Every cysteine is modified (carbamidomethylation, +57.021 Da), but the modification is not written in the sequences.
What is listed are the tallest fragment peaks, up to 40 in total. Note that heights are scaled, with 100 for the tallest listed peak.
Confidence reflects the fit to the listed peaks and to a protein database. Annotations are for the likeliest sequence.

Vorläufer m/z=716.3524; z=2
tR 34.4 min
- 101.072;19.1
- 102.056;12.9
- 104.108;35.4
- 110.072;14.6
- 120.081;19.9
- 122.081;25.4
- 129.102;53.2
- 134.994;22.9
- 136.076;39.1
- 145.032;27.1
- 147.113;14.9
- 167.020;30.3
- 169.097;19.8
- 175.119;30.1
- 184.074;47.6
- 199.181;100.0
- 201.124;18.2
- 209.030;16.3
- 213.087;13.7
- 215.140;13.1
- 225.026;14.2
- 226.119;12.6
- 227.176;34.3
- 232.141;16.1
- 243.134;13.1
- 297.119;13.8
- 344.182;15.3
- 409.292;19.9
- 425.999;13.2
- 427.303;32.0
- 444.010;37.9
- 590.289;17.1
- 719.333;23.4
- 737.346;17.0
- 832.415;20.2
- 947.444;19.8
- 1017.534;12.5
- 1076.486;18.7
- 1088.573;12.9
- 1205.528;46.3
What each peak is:
175.119	y_1+ +R
232.141	y_2+ +G
590.289	y_5+ +QTE
719.333	y_6+ +E
832.415	y_7+ +L
947.444	y_8+ +D
1076.486	y_9+ +E
1205.528	y_10+ +E
227.176	b_2+ +LI
199.181	a_2+
101.072	immonium Q
102.056	immonium E
Proposed sequence: LIEEDLEQTEGR
Certainty: 0.99
Calculated mass: 1430.6889 Da
Share of listed intensity explained: 36%
Bonds covered: 8 of 11
Neutral mass: 1430.690 Da

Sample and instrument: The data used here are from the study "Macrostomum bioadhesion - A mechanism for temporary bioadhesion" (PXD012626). Sampled organism(s): Macrostomum lignano. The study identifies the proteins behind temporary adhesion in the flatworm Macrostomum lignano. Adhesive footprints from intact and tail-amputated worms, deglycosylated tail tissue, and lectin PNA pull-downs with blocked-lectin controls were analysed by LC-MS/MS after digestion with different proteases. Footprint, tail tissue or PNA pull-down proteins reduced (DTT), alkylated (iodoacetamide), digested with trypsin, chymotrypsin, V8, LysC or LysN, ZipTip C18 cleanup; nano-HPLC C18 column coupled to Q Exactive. Recorded for this sample: strain: DV1. The digesting enzyme was trypsin. Fragmentation: HCD; instrument: Q Exactive.